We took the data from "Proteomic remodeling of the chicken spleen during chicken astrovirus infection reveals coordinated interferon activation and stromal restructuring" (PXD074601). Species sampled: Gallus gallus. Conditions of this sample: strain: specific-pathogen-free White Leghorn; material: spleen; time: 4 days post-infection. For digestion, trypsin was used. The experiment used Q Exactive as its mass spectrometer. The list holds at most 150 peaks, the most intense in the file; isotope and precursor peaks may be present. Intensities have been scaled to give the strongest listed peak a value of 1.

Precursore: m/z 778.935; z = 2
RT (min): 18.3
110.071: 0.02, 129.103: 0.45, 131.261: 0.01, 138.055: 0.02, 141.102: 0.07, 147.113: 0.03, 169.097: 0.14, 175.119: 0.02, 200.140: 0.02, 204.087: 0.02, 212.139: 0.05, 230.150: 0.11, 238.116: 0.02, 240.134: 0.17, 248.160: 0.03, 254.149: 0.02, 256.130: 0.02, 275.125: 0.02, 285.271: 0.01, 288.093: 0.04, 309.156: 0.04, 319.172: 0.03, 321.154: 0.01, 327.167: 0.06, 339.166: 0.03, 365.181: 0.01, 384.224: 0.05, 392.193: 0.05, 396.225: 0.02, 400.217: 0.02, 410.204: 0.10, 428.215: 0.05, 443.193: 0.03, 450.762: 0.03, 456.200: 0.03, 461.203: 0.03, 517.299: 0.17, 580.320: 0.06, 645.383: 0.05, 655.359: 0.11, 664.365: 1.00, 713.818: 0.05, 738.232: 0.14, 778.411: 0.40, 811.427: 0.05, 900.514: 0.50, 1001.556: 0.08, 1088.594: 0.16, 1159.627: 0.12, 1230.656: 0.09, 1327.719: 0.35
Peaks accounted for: 147.113 y1, 248.160 y2, 517.299 y5, 900.514 y9, 450.762 y9²⁺, 1001.556 y10, 1088.594 y11, 1159.627 y12, 580.320 y12²⁺, 1230.656 y13, 1327.719 y14, 664.365 y14²⁺, 230.150 b2, 655.359 b14²⁺, 129.103 y1-H2O, 212.139 b2-H2O, 141.102 int(PA-CO), 169.097 int(PA), 200.140 int(AK), 238.116 int(PSA-H2O), 240.134 int(PAA), 256.130 int(PSA), 327.167 int(PAAS), 384.224 int(PSAK), 428.215 int(PAAST)
Peptide matches: {"TKPAASTPSAKPTATK": "99%"}
Molecular formula: C67H117N19O23
Precursor neutral mass: 1555.855 Da
Order taken from the database: T1-K2, P8-K11, P12-A14